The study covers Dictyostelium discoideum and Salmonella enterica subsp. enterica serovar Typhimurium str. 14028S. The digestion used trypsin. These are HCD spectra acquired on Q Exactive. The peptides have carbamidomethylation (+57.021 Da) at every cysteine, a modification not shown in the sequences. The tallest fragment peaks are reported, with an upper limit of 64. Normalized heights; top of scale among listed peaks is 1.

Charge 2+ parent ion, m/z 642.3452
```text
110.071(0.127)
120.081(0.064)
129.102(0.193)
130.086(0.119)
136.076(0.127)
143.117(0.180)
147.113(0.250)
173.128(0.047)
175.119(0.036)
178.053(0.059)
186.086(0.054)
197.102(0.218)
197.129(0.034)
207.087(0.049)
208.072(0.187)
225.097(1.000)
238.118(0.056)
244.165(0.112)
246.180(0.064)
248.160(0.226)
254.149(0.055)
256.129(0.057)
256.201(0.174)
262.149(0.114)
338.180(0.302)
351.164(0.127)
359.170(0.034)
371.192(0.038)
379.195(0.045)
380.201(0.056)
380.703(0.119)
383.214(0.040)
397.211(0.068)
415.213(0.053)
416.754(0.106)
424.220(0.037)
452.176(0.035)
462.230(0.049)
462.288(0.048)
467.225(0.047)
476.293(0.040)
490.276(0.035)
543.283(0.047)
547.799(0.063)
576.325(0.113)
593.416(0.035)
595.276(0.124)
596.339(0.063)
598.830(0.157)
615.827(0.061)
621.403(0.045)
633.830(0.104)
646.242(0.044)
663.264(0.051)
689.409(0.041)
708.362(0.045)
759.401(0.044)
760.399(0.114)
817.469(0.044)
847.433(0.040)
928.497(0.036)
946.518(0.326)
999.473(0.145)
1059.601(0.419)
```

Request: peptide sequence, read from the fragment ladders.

The precursor ion at m/z 642.3452 carries charge 2+, so its neutral mass is 1282.676 Da.

The y series is read from the C-terminus and starts from water plus a proton (19.018):
y1 147.113: +128.095 = K
y2 248.160: +101.047 = T
y4 462.288: +214.128 = a mass that would fit L/I + T
y5 576.325: +114.037 = N
y6 689.409: +113.084 = L/I
y7 817.469: +128.060 = Q
y8 946.518: +129.049 = E
y9 1059.601: +113.083 = L/I
MH+ minus the last y ion: 224.08 = a mass that would fit H + S

The b-ion series, read from the N-terminus, with a start of 1.007 (one proton):
b2 225.097: +224.090 = a mass that would fit H + S
b3 338.180: +113.083 = L/I
b4 467.225: +129.045 = E
b5 595.276: +128.051 = Q
b6 708.362: +113.086 = L/I

Together the steps give <224.090>LEQLN<214.128>TK, with each open stretch written as its mass. Leu and Ile weigh the same, so both are written L.

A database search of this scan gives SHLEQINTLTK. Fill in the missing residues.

SH weighs 224.091, for the gap of 224.090.
TL weighs 214.132, for the gap of 214.128.
The peptide's calculated mass is 1282.688 Da.

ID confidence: 90%
Peak identities:
- imm H, 110.071
- y1-H2O, 129.102
- y1-NH3, 130.086
- y1, 147.113
- a2, 197.102
- b2-H2O, 207.087
- b2, 225.097
- y2, 248.160
- b3, 338.180
- int(LEQ), 371.192
- b8²⁺, 462.230
- y4, 462.288
- b4, 467.225
- y5, 576.325
- b5, 595.276
- y10²⁺, 598.830
- precursor-NH3²⁺, 633.830
- y6, 689.409
- b6, 708.362
- y7, 817.469
- y8-H2O, 928.497
- y8, 946.518
- y9, 1059.601